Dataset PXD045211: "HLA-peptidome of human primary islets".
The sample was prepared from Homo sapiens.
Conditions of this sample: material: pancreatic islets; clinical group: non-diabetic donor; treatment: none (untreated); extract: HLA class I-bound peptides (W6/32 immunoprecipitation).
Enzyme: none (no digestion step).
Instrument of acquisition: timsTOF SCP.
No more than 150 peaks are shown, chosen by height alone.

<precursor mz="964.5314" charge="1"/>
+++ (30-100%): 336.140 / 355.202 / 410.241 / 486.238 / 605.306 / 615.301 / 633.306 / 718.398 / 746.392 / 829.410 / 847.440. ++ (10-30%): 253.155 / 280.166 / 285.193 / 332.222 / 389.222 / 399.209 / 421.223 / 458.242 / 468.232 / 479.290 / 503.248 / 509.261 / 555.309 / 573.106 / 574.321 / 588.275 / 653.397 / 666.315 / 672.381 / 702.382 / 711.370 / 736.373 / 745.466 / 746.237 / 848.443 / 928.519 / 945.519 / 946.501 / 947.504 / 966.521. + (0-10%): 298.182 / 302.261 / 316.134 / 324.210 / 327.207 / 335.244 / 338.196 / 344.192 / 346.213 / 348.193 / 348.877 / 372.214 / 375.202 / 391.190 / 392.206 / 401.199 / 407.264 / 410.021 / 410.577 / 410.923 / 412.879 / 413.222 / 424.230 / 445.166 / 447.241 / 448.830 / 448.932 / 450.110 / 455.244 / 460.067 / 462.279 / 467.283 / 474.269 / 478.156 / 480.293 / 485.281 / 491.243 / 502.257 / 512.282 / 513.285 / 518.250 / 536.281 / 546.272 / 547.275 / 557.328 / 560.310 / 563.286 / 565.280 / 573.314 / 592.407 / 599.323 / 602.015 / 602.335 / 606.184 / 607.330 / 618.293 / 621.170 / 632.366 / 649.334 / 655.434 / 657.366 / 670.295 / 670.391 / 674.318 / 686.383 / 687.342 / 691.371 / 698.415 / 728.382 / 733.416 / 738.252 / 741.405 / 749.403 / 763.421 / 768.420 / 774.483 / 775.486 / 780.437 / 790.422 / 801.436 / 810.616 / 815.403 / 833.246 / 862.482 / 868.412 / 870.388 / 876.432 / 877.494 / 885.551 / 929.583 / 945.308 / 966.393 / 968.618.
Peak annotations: 746.392: b7 | 355.202: b4 | 633.306: b6 | 486.238: b5 | 829.410: b8-H2O | 847.440: b8 | 615.301: b6-H2O | 336.140: internal GMF | 718.398: a7 | 946.501: precursor-H2O | 458.242: a5 | 947.504: precursor-H2O iso1 | 848.443: b8 iso1 | 399.209: internal PIGM | 479.290: y4 | 332.222: y3 | 468.232: b5-H2O | 877.494: y8 | 298.182: b3 | 546.272: internal PIGMF | 780.437: y7 | 649.334: y6-H2O | 392.206: internal MFL | 327.207: a4 | 728.382: b7-H2O | 547.275: internal PIGMF iso1 | 480.293: y4 iso1
Peptide call: SPIGMFLTV (highly likely) / PKEMFITV (less likely)
Mods: none; Precursor error: +14.7 ppm; Share of listed intensity explained: 45%; Bond coverage: 8 of 8; Species: Homo sapiens